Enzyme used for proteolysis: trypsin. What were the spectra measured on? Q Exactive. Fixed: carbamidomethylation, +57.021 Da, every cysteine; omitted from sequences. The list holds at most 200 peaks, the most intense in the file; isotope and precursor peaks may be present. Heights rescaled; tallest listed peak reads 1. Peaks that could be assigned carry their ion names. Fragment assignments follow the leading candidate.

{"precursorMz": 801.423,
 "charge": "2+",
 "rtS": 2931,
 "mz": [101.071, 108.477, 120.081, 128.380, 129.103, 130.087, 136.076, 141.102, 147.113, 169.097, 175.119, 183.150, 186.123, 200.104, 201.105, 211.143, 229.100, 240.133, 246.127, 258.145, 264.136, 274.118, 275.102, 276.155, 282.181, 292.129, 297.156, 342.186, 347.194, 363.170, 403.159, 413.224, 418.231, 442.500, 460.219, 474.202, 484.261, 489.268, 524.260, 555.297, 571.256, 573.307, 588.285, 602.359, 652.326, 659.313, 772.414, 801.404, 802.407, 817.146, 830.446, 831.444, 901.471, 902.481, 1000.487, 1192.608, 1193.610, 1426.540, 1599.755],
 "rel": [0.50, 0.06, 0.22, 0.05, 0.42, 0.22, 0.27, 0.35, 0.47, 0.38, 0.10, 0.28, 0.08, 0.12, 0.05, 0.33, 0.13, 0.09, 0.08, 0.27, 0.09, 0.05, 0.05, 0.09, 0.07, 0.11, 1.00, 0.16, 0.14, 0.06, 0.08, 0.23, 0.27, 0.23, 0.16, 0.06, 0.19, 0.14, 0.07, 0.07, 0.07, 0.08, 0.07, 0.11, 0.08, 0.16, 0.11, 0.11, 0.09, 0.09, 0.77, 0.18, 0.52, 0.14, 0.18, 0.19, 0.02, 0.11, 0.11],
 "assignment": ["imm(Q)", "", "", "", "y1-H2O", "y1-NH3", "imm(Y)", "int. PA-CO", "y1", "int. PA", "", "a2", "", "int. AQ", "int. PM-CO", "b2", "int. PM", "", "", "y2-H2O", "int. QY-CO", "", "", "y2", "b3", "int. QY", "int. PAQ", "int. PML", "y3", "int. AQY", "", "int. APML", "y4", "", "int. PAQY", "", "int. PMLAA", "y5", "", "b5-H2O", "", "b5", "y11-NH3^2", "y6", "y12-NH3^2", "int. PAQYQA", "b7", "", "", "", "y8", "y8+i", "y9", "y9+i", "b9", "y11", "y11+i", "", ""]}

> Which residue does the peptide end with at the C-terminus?
Lysine, K.

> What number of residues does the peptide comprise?
Peptide length = 15 residues.

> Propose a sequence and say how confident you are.
IPAQYQAPMLAAAEK, probability 99%